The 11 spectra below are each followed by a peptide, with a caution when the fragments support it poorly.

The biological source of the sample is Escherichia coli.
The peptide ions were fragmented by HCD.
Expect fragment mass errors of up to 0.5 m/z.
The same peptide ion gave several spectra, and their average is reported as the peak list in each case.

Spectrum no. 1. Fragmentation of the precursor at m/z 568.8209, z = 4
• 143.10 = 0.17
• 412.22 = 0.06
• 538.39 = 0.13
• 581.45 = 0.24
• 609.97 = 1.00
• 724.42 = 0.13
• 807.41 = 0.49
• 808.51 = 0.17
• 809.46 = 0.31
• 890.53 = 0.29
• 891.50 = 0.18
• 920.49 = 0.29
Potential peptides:
#1 SAIGAGLGSLVGAGIGALSSSKKDR (60%)
Interpreted peaks: 609.97 is y12^2+; 807.41 is y7; 809.46 is b10-H2O; 920.49 is y8; 581.45 is y11^2+; 808.51 is y7 iso1; 724.42 is b18-H2O^2+

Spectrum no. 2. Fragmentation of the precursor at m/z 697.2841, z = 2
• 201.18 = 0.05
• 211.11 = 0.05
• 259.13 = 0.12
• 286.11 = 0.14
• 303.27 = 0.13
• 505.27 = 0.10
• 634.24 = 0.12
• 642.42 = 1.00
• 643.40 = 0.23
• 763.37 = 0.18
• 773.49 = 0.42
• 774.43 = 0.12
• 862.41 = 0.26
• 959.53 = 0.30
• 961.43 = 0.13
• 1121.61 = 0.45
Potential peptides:
#1 SSEEVVEEMMSH (90%)
Interpreted peaks: 862.41 is y7; 763.37 is y6; 286.11 is b3-H2O; 961.43 is y8; 634.24 is y5; 505.27 is y4

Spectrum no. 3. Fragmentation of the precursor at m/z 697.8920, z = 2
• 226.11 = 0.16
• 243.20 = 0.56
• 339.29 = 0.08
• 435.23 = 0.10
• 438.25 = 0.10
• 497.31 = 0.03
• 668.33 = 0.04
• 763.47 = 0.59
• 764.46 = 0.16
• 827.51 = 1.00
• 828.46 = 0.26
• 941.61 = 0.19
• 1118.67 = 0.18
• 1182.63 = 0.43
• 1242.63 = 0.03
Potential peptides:
#1 VINQLTGGL[+6.0201]AGM[+15.9949]AK (60%)
Interpreted peaks: 827.51 is y9; 1182.63 is y12; 828.46 is y9 iso1; 438.25 is b4-NH3

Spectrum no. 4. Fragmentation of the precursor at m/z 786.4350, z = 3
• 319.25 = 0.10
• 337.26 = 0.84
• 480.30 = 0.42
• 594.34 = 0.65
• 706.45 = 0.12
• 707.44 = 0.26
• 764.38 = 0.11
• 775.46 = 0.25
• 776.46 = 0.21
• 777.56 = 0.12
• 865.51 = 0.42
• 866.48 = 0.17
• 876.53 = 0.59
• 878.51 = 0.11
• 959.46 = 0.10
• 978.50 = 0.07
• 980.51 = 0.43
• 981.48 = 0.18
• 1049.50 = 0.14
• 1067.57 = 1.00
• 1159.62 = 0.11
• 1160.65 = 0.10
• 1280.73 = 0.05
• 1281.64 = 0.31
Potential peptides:
#1 VALPPDAVLTVTLSDASL[+6.0201]ADAPSK (90%)
Interpreted peaks: 1067.57 is y11; 876.53 is b9; 980.51 is y10; 865.51 is y9; 1281.64 is y13; 707.44 is y7; 981.48 is y10 iso1; 866.48 is y9 iso1; 1049.50 is y11-H2O; 1159.62 is b12-H2O; 978.50 is b20^2+

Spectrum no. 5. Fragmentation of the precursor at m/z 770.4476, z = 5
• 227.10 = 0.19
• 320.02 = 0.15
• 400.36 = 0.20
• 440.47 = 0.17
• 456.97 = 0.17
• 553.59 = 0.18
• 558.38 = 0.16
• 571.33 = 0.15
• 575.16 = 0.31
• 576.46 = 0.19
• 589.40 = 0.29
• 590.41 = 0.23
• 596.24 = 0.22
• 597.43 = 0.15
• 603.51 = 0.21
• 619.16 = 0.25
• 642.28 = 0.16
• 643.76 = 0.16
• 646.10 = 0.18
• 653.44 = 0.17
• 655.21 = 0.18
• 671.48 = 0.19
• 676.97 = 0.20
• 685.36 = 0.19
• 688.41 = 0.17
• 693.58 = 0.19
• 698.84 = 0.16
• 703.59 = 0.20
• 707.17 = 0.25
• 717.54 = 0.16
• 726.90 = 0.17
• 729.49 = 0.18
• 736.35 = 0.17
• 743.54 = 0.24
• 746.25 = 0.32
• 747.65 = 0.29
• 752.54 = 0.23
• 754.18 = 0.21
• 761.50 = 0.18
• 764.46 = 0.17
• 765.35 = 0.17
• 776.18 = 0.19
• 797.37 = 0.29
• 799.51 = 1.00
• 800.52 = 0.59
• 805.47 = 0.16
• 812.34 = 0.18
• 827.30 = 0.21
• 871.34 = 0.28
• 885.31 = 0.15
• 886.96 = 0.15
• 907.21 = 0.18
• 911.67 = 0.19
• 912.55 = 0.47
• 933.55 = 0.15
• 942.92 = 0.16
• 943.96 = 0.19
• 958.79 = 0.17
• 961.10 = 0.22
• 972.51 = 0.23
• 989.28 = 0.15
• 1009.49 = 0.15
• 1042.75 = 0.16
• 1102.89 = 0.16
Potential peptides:
#1 TLFNVLGPLINPAHPPLALIGVYSPELVLPIAETLR (60%)
Interpreted peaks: 799.51 is y7; 800.52 is y7 iso1; 912.55 is y8; 575.16 is b5; 589.40 is y5; 400.36 is y7^2+; 685.36 is y6-NH3; 688.41 is b6; 456.97 is y8^2+; 933.55 is b18^2+; 571.33 is y5-H2O

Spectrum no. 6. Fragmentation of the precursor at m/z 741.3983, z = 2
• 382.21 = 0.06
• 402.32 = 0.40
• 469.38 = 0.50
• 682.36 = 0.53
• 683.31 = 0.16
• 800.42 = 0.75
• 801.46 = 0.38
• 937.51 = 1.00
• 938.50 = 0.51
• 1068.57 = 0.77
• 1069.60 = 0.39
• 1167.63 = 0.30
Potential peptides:
#1 VSQVMHIIGDVAGR (90%)
Interpreted peaks: 937.51 is y9; 1068.57 is y10; 800.42 is y8; 682.36 is b6; 938.50 is y9 iso1; 469.38 is y9^2+; 402.32 is y4; 1069.60 is y10 iso1; 801.46 is y8 iso1; 1167.63 is y11; 683.31 is b6 iso1

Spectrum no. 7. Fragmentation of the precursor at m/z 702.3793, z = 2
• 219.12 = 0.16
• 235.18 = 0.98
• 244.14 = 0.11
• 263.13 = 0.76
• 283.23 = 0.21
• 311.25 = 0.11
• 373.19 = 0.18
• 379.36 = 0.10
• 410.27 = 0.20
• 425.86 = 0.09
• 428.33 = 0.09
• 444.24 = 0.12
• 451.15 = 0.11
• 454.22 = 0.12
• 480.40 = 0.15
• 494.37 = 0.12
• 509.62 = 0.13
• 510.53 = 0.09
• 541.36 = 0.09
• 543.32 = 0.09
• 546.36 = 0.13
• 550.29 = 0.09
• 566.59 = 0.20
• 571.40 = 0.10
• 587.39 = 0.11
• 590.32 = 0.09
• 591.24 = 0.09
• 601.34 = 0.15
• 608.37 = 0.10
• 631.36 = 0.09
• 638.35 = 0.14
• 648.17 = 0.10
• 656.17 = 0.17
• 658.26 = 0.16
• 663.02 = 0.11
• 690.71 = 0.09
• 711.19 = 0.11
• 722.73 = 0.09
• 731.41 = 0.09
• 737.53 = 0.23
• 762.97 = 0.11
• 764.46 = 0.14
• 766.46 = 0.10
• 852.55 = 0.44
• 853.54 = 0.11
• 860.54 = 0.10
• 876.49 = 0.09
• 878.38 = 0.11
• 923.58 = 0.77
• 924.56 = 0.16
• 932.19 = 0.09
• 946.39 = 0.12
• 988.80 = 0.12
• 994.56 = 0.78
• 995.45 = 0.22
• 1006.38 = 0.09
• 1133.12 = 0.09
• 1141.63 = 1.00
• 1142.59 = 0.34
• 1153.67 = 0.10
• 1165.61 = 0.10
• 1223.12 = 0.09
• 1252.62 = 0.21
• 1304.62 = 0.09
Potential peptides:
#1 VYFAADEQTL[+6.0201]LK (99%)
Interpreted peaks: 1141.63 is y10; 235.18 is a2; 994.56 is y9; 923.58 is y8; 263.13 is b2; 852.55 is y7; 1142.59 is y10 iso1; 737.53 is y6; 995.45 is y9 iso1; 410.27 is b3; 480.40 is y4; 853.54 is y7 iso1; 608.37 is y5; 571.40 is y10^2+; 379.36 is y3; 1304.62 is y11

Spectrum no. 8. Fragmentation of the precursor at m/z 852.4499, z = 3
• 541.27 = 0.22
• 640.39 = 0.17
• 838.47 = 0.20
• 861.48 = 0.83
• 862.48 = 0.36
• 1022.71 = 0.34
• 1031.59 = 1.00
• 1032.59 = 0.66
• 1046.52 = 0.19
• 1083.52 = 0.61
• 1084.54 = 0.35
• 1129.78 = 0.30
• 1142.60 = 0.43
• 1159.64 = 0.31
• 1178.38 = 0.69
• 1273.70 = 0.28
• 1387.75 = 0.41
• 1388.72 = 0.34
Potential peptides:
#1 TVPTLDNWQLDLQGISDKLDGVK (90%)
Interpreted peaks: 1031.59 is y10; 861.48 is y8; 1178.38 is y21^2+; 1032.59 is y10 iso1; 1387.75 is y13; 862.48 is y8 iso1; 1388.72 is y13 iso1; 1022.71 is y18^2+; 1159.64 is y11; 1129.78 is y20^2+

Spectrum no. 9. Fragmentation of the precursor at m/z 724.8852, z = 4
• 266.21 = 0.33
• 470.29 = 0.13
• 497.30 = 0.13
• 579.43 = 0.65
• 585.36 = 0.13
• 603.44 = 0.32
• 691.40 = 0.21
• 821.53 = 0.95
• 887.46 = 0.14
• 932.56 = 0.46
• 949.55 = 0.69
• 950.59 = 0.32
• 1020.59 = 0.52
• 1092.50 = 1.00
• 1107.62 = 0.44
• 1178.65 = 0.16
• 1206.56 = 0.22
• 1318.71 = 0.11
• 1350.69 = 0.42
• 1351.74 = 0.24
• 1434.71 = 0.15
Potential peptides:
#1 SVNDVKADEQIL[+6.0201]DIGDASAQELAEIL[+6.0201]K (90%)
Interpreted peaks: 1092.50 is y20^2+; 821.53 is y7; 949.55 is y8; 579.43 is y5; 1020.59 is y9; 932.56 is y8-NH3; 1107.62 is y10; 1350.69 is y13; 266.21 is y2; 950.59 is y8 iso1; 1351.74 is y13 iso1; 1178.65 is y11; 497.30 is b5-H2O; 1318.71 is b12

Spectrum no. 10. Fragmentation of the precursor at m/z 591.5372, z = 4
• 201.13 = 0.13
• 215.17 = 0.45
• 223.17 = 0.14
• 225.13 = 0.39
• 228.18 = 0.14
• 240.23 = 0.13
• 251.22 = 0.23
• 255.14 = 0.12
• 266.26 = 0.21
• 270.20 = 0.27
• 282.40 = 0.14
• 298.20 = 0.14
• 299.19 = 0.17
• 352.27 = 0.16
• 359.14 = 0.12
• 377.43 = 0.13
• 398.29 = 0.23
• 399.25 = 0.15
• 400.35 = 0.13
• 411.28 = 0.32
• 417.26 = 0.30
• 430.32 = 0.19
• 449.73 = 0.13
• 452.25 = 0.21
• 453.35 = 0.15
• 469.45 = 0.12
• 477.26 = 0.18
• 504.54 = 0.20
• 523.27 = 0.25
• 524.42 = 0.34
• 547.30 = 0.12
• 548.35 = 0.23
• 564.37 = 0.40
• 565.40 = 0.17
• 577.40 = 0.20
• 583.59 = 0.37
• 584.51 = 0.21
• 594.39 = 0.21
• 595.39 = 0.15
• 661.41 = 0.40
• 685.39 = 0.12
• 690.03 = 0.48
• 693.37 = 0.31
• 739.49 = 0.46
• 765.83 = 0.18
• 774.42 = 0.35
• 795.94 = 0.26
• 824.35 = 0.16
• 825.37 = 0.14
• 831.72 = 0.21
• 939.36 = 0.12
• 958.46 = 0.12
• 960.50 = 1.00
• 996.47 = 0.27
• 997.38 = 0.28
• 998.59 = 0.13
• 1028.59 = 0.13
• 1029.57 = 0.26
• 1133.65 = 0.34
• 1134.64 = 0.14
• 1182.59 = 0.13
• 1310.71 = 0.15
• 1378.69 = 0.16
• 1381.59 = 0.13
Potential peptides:
#1 VAVVGAMSGPIAQWGDMEFNGAR (99%)
Interpreted peaks: 960.50 is y18-H2O^2+; 564.37 is y5; 693.37 is y6; 417.26 is y4; 996.47 is y9; 270.20 is b3; 398.29 is a5; 565.40 is y5 iso1; 824.35 is y7; 1310.71 is y11; 228.18 is y2-H2O; 1182.59 is y10; 1381.59 is y12; 547.30 is y5-NH3; 939.36 is y8

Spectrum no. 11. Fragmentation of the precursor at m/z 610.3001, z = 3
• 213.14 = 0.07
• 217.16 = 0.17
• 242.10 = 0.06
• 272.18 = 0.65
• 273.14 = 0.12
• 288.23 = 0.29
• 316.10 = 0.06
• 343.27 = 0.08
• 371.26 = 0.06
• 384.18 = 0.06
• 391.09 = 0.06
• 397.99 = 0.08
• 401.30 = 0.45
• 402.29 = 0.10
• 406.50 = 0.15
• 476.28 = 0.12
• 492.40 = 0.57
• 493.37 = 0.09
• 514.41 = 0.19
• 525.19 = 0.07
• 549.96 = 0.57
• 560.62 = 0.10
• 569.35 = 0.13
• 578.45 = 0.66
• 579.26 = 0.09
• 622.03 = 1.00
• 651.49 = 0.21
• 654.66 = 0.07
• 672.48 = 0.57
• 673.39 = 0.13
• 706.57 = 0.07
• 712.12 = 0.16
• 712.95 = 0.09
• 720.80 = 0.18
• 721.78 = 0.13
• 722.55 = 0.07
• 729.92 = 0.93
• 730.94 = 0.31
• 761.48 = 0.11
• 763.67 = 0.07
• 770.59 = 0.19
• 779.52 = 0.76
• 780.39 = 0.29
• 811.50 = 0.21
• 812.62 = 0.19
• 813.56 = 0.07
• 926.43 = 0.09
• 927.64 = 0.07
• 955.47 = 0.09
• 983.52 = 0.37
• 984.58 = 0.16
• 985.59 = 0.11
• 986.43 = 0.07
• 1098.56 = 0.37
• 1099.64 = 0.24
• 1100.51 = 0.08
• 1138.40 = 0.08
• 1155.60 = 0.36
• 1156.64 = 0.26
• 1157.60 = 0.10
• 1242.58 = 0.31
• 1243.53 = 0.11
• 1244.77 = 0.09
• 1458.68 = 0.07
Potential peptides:
#1 SAIVN[+0.9840]TSGN[+0.9840]GDC[+57.0215]HIILR (99%)
Interpreted peaks: 622.03 is y11^2+; 729.92 is y13^2+; 779.52 is y14^2+; 578.45 is y10^2+; 272.18 is b3; 672.48 is y12^2+; 549.96 is y9^2+; 492.40 is y8^2+; 401.30 is y3; 983.52 is y8; 1098.56 is y9; 1155.60 is y10; 1242.58 is y11; 288.23 is y2; 1156.64 is y10 iso1; 1099.64 is y9 iso1; 651.49 is y5; 811.50 is y6; 514.41 is y4; 984.58 is y8 iso1; 406.50 is y6^2+; 569.35 is b6-H2O or y10-H2O^2+; 1243.53 is y11 iso1; 402.29 is y3 iso1; 926.43 is y7; 343.27 is a4; 1458.68 is y13; 371.26 is b4; 384.18 is y3-NH3